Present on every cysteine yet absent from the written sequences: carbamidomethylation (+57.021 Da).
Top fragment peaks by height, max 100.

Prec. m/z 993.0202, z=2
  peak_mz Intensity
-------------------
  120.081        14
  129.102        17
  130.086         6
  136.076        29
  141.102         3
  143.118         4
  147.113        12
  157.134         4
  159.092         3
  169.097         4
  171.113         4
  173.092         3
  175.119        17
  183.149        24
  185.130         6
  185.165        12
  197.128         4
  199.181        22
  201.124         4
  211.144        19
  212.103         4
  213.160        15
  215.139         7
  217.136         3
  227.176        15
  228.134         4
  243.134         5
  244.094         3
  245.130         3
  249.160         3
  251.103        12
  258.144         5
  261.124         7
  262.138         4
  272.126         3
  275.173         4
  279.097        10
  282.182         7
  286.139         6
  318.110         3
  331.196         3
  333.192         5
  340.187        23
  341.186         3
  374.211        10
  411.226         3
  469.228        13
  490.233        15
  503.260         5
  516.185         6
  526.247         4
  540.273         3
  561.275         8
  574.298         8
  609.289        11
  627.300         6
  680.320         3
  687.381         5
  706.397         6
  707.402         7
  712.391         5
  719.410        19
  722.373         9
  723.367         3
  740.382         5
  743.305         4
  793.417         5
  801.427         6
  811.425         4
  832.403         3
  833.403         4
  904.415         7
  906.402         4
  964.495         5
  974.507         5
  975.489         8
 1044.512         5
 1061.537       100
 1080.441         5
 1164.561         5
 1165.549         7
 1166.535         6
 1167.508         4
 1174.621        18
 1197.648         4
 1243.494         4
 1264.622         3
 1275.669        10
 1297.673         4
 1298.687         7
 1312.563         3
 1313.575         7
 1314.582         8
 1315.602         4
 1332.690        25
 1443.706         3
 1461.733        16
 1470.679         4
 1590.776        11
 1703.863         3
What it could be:
#1 IAPLEEGTLPYNLAEAQR | almost certain
Elemental formula: C88H141N23O29
Calculated monoisotopic mass: 1984.0266 Da
Precursor error: -0.4 ppm
Intensity explained: 43%
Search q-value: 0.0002
Order taken from the database: I1-A2, A16-Q17
Assigned peaks: 175.119 y1; 374.211 y3; 503.260 y4; 574.298 y5; 687.381 y6; 801.427 y7; 964.495 y8; 1061.537 y9; 1174.621 y10; 1275.669 y11; 1332.690 y12; 1461.733 y13; 1590.776 y14; 1703.863 y15; 185.130 b2; 282.182 b3; 811.425 b8; 1298.687 b12; 1044.512 y9-NH3; 1443.706 y13-H2O; 722.373 y13-H2O^2; 793.417 b8-H2O; 157.134 a2; 272.126 internal AEA; 340.187 internal PLE; 411.226 internal APLE; 469.228 internal PLEE; 627.300 internal PLEEGT; 136.076 Y immonium

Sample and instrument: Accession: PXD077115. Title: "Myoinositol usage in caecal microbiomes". Source organism: Gallus gallus. Culture cell pellets washed in PBS, lysed in SDS buffer, SDS-PAGE with in-gel trypsin digestion, C18 stage-tip cleanup; label-free LC-MS/MS on Orbitrap; protein-SIP analysis with Sipros4. Experimental condition: material: enrichment culture cell pellet from caecal digesta; treatment: 13C-labelled myo-inositol, 1 mM; dose: 1 mM; time: 8 hour incubation; medium: anaerobic minimal medium, 39 °C. Proteolytic enzyme: trypsin. The measurements used Q Exactive HF as the mass spectrometer and HCD for fragmentation.